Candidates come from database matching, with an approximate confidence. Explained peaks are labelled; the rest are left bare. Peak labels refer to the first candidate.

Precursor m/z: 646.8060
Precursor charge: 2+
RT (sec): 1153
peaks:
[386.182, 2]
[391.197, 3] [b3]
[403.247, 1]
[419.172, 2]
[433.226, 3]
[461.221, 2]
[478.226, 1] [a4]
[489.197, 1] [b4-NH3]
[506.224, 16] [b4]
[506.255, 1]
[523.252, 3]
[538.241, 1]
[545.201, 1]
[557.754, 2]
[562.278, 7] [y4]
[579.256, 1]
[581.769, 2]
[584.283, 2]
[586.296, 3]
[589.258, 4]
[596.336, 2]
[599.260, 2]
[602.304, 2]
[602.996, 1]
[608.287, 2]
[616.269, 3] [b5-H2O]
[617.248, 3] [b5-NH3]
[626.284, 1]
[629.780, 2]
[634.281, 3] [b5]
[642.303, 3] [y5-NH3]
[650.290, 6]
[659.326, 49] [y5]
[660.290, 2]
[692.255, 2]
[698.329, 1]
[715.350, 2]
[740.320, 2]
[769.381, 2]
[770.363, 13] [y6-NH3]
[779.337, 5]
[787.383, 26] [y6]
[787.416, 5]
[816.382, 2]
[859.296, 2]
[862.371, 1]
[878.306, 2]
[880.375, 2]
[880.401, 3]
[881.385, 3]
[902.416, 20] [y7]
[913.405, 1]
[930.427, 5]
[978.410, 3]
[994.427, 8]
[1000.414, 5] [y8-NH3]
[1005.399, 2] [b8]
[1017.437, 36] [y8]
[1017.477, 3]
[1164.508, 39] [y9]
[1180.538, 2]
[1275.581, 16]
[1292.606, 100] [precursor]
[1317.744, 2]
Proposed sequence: KFDDQPC[+57.0215]NLR
Probability correct: 0.99
Mods: carbamidomethylation on C7
Elemental formula: C54H85N17O18S
Theoretical neutral mass: 1291.5979 Da
Precursor error: -0.4 ppm
Matched intensity: 73%
Protein match: C-type lectin domain-containing protein (LOC116053087, A0A8C9WW72)
Probable co-eluting peptide: LSVNTEAM[+15.9949]EQR [z=2] - y4 579.256, y5 650.290, y6 779.337, y7 880.375, y8 994.427

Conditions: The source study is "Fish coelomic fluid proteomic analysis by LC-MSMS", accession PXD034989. Proteins were subjected to digestion with trypsin. Measured on timsTOF Pro.